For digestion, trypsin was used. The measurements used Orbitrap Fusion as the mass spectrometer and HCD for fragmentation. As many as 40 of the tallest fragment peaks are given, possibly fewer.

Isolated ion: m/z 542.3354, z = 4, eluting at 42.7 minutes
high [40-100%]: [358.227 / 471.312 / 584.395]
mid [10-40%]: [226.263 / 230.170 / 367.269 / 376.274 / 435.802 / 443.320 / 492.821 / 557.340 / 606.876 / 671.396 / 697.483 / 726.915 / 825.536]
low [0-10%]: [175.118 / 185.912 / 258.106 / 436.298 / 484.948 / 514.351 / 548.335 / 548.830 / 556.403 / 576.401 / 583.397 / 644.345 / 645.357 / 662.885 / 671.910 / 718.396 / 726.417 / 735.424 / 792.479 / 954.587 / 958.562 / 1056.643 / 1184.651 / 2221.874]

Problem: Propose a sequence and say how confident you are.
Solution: {"[TMT6plex]-QLLLQEVENHK[TMT6plex]K[TMT6plex]": "99%"}

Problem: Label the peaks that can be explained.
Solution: 230.170 is whole tag, 258.106 is internal QE, 358.227 is b1, 367.269 is y2²⁺, 376.274 is y1, 435.802 is y3²⁺, 443.320 is a2, 471.312 is b2, 492.821 is y4²⁺, 548.335 is y5-H2O²⁺, 548.830 is y5-NH3²⁺, 556.403 is a3, 557.340 is y5²⁺, 584.395 is b3, 606.876 is y6²⁺, 662.885 is y7-NH3²⁺, 671.396 is y7²⁺, 697.483 is b4, 726.417 is y8-H2O²⁺, 726.915 is y8-NH3²⁺, 735.424 is y8²⁺, 825.536 is b5, 954.587 is b6

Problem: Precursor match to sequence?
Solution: Against the calculated m/z of 542.3358, the error is -0.7 ppm.

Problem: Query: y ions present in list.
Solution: y1, y2, y3, y4, y5, y6, y7 and y8.